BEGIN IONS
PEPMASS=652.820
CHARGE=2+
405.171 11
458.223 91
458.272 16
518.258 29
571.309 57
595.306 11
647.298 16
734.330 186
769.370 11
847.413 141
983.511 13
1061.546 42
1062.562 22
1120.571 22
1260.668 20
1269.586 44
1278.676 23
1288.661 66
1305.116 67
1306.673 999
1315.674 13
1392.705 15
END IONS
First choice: DQK[hydroxyisobutyryl]LSELDDR, 90%
Modifications: hydroxyisobutyrylation on K3; Molecular formula: C53H89N15O23; Monoisotopic mass: 1303.6256 Da; Share of listed intensity explained: 31%; Bonds covered: 7 of 9; Residues the ladder does not order: D8-R10
Matched peaks:
m/z 405.171: y3
m/z 458.223: b3
m/z 518.258: y4
m/z 571.309: b4
m/z 595.306: y9²⁺
m/z 647.298: y5
m/z 734.330: y6
m/z 769.370: b6-H2O
m/z 847.413: y7
m/z 1061.546: y8

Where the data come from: Sample origin: Mus musculus. Sample details: material: kidney. The peptides result from digestion with trypsin. The peptides were measured on timsTOF Pro. Multiply charged fragments may be listed at their singly charged m/z, since the data were charge-deconvoluted.